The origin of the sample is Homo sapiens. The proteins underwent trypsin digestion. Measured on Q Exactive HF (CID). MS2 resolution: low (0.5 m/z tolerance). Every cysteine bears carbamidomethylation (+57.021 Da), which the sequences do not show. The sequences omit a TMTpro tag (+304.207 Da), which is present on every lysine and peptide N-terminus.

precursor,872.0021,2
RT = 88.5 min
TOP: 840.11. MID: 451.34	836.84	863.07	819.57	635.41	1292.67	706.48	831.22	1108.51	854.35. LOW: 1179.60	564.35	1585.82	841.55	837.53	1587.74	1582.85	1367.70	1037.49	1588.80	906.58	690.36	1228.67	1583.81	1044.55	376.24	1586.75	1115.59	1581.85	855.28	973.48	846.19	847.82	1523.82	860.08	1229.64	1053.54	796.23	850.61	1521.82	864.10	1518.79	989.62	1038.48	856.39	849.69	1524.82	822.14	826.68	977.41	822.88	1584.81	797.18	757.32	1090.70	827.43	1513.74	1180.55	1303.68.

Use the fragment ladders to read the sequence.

The precursor ion at m/z 872.0021 carries charge 2+, so its neutral mass is 1741.990 Da.

y series, read from the C-terminus, starting from water plus a proton (19.018):
y1 451.34: +432.32 = K(+304.21)
y2 564.35: +113.01 = L/I
y3 635.41: +71.06 = A
y4 706.48: +71.07 = A
y5 819.57: +113.09 = L/I
y6 906.58: +87.01 = S
y 1367.70: +461.12 = an open gap
Delta (MH+ - last y): 375.30 = A with the terminal +304.21

We read the b series from the N-terminus, starting from a proton (1.007):
b 690.36: +689.35 = an open gap
b 837.53: +147.17 = possibly F, or M(+15.99)
b 1037.49: +199.96 = a gap, perhaps A + E, or L/I + S, or T + V
b 1108.51: +71.02 = A
b 1179.60: +71.09 = A
From the final b ion to the whole peptide (MH+ minus water): 545.39 = a gap, perhaps K(+304.21) + L/I

Joining the ladders at b 690.36 and y 1367.70: 314.06 = a gap, perhaps Q + W

These singly charged ions give only part of the sequence: A(314.06 Da)(147.17 Da)SLAALK. L stands for leucine or isoleucine, which have the same mass.

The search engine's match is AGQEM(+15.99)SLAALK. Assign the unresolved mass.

GQE accounts for the 314.06 gap (calc. 314.123).
M(+15.99) accounts for the 147.17 gap (calc. 147.035).
Its calculated mass is 1741.989 Da, and the precursor gives 1741.990.

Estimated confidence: 99%
Identified fragments: y1 (451.34), y2 (564.35), y3 (635.41), b4 (690.36), y4 (706.48), y5 (819.57), b5 (837.53), p-H2O 2+ (863.07), y6 (906.58), b7 (1037.49), b7 M+1 (1038.48), b8 (1108.51), b9 (1179.60), b9 M+1 (1180.55), y10 (1367.70)